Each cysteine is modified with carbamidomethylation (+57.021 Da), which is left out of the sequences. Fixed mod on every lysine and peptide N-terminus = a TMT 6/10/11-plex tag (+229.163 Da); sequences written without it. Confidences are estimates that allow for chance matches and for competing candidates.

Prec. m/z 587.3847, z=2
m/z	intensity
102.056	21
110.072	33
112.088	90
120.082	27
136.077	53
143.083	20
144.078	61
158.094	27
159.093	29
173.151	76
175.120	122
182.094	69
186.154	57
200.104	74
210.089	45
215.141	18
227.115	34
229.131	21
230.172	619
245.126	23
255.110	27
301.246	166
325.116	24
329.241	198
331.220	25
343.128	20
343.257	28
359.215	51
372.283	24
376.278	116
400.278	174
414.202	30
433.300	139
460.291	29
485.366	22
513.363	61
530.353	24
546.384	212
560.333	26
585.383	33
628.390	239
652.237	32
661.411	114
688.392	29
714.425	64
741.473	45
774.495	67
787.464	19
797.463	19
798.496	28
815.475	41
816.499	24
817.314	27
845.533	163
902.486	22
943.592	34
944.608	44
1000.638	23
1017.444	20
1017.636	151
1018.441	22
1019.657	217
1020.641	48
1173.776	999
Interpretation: VAIDLGK
ID confidence: confident
Molecular formula: C48[13C]8H98N10[15N]2O14
Source protein: Cysteine desulfurase IscS (iscS, Q0KCH2)
Residues: 189-195
Order taken from the database: none
Fragment matches: {"230.17": "intact tag", "301.25": "a1", "329.24": "b1", "372.28": "a2", "376.28": "y1", "400.28": "b2", "433.30": "y2", "485.37": "a3", "513.36": "b3", "546.38": "y3", "628.39": "b4", "661.41": "y4", "741.47": "b5", "774.50": "y5", "798.50": "b6", "845.53": "y6"}

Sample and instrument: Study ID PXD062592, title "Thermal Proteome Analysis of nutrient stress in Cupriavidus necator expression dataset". Organism(s): Cupriavidus necator H16. Digestion: trypsin. Tandem mass spectra were obtained on Q Exactive. These are deconvoluted peaks, so an ion of higher charge, the precursor included, can appear at its 1+ m/z.